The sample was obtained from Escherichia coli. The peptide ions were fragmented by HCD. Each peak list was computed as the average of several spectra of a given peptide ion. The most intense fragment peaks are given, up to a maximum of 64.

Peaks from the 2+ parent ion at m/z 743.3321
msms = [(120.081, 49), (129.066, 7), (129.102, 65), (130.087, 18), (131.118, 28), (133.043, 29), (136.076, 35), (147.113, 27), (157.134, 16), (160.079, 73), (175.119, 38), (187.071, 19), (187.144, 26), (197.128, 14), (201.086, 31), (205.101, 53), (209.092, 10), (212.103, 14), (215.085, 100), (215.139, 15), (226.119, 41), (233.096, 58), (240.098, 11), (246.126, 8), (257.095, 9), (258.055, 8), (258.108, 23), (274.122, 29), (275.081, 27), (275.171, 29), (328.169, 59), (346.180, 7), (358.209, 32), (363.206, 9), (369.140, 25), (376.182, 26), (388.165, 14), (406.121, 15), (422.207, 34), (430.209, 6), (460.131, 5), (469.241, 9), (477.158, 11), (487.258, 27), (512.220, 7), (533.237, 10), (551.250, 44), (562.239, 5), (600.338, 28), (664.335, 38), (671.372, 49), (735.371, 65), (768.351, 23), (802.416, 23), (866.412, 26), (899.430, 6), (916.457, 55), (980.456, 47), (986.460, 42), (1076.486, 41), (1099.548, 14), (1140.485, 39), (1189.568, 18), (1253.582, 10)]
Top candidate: MTLC[+57.0215]NMAIEM[+15.9949]GAK
ID confidence: 0.99
Competing matches: none
Modifications: carbamidomethylation on C4 and oxidation on M10 | Calculated mass: 1484.6496 Da | Matched intensity: 60% | Source protein: 3-isopropylmalate dehydratase large subunit (leuC, P0A6A6) | Position in protein: 217-229
Peaks accounted for: y1-H2O 129.102 | y1-NH3 130.087 | immonium C(cam) 133.043 | y1 147.113 | a2 205.101 | b2-H2O 215.085 | b2 233.096 | y3 275.171 | b3-H2O 328.169 | b3 346.180 | y4-CH4SO 358.209 | LC[+57.0215]N internal 388.165 | C[+57.0215]NM internal 406.121 | y4 422.207 | NMAI internal 430.209 | C[+57.0215]NMA internal 477.158 | y5-CH4SO 487.258 | y5-H2O 533.237 | y5 551.250 | y10-NH3²⁺ 562.239 | y6-CH4SO 600.338 | y6 664.335 | y7-CH4SO 671.372 | y7 735.371 | y8-CH4SO 802.416 | y8 866.412 | y9-CH4SO 916.457 | y9 980.456 | y10-CH4SO 1076.486 | y10 1140.485 | y11-CH4SO 1189.568